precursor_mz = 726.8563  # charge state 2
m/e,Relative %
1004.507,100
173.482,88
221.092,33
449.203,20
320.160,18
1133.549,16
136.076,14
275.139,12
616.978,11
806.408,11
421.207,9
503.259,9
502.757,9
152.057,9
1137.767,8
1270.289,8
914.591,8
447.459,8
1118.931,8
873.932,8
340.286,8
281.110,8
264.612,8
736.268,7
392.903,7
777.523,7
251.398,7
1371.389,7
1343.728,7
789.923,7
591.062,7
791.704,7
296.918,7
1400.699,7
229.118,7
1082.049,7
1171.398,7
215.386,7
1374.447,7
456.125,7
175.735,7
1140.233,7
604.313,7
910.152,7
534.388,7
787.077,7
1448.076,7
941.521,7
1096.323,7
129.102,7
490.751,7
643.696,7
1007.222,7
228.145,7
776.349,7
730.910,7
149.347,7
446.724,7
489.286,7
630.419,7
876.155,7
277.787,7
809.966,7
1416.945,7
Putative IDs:
#1 YGVEPTEC(cam)VSLAK - highly likely, 90%
Modifications: carbamidomethylation on C8; Precursor error: +1.0 ppm; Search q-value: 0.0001; From protein: Pyridoxal phosphate homeostasis protein (CHLRE_01g010848v5, A0A2K3E5D8); Species: Chlamydomonas reinhardtii; Neutral mass: 1451.698 Da; Order taken from the database: Y1-G2, P5-T6, C8-K13
Ions assigned:
129.102,y1-H2O
136.076,Y immonium
221.092,b2
320.160,b3
421.207,a4
449.203,b4
502.757,y9^2+
503.259,y9^2+ 13C
776.349,b7
806.408,y7
1004.507,y9
1133.549,y10

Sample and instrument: The sample material stems from Chlamydomonas reinhardtii. Sample details: material: soluble secretome of mating gametes; extract: SDS-PAGE gel slice, tryptic digest. The peptides result from digestion with trypsin. Run on Orbitrap Fusion, fragmented with HCD.